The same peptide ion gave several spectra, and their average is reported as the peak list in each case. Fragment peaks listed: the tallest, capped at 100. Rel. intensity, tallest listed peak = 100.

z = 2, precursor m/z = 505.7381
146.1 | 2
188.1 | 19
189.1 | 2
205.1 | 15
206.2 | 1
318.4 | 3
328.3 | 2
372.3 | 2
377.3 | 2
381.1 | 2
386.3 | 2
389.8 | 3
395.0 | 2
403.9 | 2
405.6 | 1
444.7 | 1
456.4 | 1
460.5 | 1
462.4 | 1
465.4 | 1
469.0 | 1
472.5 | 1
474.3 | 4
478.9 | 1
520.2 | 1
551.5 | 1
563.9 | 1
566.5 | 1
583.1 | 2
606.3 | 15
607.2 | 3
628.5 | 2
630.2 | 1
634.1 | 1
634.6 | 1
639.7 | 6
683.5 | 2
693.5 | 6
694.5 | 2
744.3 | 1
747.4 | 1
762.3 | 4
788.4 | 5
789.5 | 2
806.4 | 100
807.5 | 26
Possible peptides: {"GNRYDSLW": "near certain"}
Modified residues: none; Explained intensity: 77%; Bond coverage: 3 of 7; From protein: Uncharacterized protein C13E7.07 (SPBC13E7.07, Q9P6R3); Location: 266-273; Protein's organism: Schizosaccharomyces pombe; Order not fixed by the main ion series: G1-D5
Peaks accounted for: 205.1 y1; 318.4 y2; 606.3 b5; 693.5 b6; 806.4 b7; 188.1 y1-NH3; 474.3 b4-NH3; 788.4 b7-H2O; 607.2 b5 13C; 694.5 b6 13C; 807.5 b7 13C

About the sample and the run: organism=Schizosaccharomyces pombe. MS/MS fragmentation: CID. Low-resolution MS/MS; allow 0.5 m/z on fragment masses.